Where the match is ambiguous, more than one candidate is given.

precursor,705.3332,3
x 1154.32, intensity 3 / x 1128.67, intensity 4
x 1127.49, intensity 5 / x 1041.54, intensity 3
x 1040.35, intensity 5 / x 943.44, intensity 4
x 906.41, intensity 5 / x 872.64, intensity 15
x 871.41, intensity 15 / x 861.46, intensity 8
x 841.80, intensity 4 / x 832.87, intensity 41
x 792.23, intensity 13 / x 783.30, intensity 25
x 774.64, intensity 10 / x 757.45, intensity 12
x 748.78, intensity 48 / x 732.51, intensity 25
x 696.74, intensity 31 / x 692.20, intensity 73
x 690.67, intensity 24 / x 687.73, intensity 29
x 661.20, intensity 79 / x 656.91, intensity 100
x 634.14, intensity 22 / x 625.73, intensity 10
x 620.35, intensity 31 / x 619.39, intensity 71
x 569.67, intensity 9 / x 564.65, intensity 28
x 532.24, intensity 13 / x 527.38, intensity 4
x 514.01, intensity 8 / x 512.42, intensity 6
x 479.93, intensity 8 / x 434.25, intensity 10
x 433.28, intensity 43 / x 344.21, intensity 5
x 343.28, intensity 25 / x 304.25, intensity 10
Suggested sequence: [TMT6plex]-IPSTENSS[Phospho]QEISVEER - 70%; or [TMT6plex]-IPSTENS[Phospho]SQEISVEER - 30%
The doubt is over which residue is modified.
Fragment assignments, assuming the first: 692.20 b_10 2+, 619.39 y_5, 748.78 b_11 2+, 433.28 y_3, 620.35 y_5 13C, 343.28 b_1, 732.51 y_6, 871.41 b_6, 532.24 y_4, 792.23 b_12 2+ or b_13-H3PO4 2+, 757.45 b_5, 434.25 y_3 13C, 304.25 y_2, 861.46 y_7, 479.93 b_7 2+, 906.41 b_14 2+, 527.38 b_3

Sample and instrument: Sample origin: Homo sapiens. Digest: trypsin. Acquired on Orbitrap Fusion Lumos. Low-resolution MS/MS; allow 0.5 m/z on fragment masses.